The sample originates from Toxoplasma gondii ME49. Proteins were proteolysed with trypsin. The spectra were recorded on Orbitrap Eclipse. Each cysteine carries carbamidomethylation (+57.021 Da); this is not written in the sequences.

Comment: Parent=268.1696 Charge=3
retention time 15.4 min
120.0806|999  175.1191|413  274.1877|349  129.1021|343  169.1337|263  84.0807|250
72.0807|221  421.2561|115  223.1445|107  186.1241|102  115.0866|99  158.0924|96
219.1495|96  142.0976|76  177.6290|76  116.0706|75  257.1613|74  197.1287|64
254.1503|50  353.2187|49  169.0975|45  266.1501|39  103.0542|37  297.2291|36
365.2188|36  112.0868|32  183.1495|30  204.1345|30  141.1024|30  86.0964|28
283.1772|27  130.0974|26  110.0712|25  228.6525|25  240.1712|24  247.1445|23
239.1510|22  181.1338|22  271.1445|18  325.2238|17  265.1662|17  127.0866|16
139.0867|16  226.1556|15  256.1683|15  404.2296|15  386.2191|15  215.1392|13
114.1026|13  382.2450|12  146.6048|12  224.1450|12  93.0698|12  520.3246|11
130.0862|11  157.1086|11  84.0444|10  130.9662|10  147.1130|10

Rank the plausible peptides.
1. GKPVFVR (98%)

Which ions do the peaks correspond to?
Imm-F at 120.0806 | y1 at 175.1191 | y2 at 274.1877 | internal-PV-28 at 169.1337 | Imm-K-17 at 84.0807 | Imm-V at 72.0807 | y3 at 421.2561 | b2 at 186.1241 | y1-17 at 158.0924 | internal-VF-28 at 219.1495 | y2-17 at 257.1613 | internal-PV at 197.1287 | b2-17 at 169.0975 | b3-17 at 266.1501 | b4-17 at 365.2188 | Imm-R-17 at 112.0868 | b3 at 283.1772 | internal-VF at 247.1445 | internal-KPV at 325.2238 | b3-18 at 265.1662 | internal-KP at 226.1556 | y3-17 at 404.2296 | b4 at 382.2450 | y4 at 520.3246 | y1-18 at 157.1086

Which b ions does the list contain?
b2, b3 and b4.

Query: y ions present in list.
y1, y2, y3 and y4.

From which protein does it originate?
Ubiquinol cytochrome c oxidoreductase, putative (TGME49_320220, A0A125YZC1), residues 383 to 389.